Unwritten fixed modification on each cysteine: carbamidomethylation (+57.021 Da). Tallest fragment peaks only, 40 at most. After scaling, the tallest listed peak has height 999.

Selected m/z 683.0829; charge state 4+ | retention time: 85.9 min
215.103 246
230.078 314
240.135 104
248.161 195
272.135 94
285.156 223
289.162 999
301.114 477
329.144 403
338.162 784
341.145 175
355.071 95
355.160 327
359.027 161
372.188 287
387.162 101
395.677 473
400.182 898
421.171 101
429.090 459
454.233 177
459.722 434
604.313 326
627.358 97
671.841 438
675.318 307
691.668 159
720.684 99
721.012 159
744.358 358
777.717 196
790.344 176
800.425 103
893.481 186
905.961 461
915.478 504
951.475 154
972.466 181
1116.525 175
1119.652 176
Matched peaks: 215.10 = b2 | 230.08 = int DN | 272.14 = y2-NH3 | 285.16 = int NAV | 289.16 = y2 | 301.11 = int DNA | 329.14 = b3 | 338.16 = y5++ | 341.15 = int PDQ | 372.19 = a4 | 387.16 = y3-NH3 | 395.68 = y6++ | 400.18 = b4 | 421.17 = int ASFD | 459.72 = y7++ | 604.31 = y15+++ | 671.84 = y11++ | 675.32 = y5 | 691.67 = y17+++ | 720.68 = y18+++ | 721.01 = y18+++ 13C | 744.36 = y19+++ | 790.34 = y6 | 905.96 = y15++
Rank 1: VDNAVASFDPDQKPIVDKN(deam)DRDNR [0.98]
Modifications: deamidation on N19; Molecular formula: C114H181N35O43; Intensity explained: 72%; Bonds covered: 12 of 23; Precursor neutral mass: 2728.302 Da; Order not fixed by the main ion series: V1-D2, F8-D9, P10-K13, P14-D17, D20-D22, N23-R24

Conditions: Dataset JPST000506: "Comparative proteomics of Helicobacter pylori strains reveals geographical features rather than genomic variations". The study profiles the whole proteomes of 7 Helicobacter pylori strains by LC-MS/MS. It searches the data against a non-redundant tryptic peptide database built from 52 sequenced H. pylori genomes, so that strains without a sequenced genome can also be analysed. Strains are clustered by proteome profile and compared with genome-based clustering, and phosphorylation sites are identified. Sample conditions: organism: Helicobacter pylori. The digesting enzyme was trypsin.